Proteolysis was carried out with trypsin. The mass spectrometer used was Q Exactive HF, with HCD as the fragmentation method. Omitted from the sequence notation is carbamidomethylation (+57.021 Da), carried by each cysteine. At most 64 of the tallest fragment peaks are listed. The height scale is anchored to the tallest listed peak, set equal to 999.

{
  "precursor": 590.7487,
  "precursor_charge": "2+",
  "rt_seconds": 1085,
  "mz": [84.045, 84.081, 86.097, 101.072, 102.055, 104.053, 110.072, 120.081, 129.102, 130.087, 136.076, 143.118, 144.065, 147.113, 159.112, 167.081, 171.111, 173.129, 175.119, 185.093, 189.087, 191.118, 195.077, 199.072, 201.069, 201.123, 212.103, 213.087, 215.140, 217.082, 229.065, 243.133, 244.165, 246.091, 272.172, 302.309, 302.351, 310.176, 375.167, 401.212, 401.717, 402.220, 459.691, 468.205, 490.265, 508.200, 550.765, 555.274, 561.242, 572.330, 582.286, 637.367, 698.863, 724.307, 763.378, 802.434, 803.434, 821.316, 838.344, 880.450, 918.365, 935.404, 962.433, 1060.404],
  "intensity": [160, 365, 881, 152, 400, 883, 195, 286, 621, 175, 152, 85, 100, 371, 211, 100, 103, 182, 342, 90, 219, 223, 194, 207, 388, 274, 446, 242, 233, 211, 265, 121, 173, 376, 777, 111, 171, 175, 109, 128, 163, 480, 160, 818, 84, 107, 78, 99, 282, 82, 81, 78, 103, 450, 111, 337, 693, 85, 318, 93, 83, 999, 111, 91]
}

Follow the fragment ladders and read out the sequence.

Precursor: m/z 590.7487; charge: 2+; neutral mass: 1179.483 Da.

y ions read from the C-terminal end; the starting point is water plus a proton (19.018):
y1 175.119: +156.101 = R
y2 272.172: +97.053 = P
y3 401.212: +129.040 = E
y4 561.242: +160.030 = C(+57.02)
y5 724.307: +163.065 = Y
y6 838.344: +114.037 = N
y7 935.404: +97.060 = P
From the last y ion up to MH+: 245.09 = possibly M + N (order not shown)

Putting the steps together: [245.09 Da]PNYCEPR. This is not a full sequence.

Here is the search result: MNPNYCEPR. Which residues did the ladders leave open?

MN accounts for the 245.09 gap (calc. 245.083).
Total: 1179.480 Da calculated, 1179.483 Da from the precursor.

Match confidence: confident
Ion assignments:
84.045 → imm E-H2O
102.055 → imm E
104.053 → imm M
136.076 → imm Y
175.119 → y1
229.065 → b2-NH3
246.091 → b2
272.172 → y2
375.167 → int(PNY)
401.212 → y3
459.691 → y7-NH3++
468.205 → y7++
561.242 → y4
724.307 → y5
821.316 → y6-NH3
838.344 → y6
935.404 → y7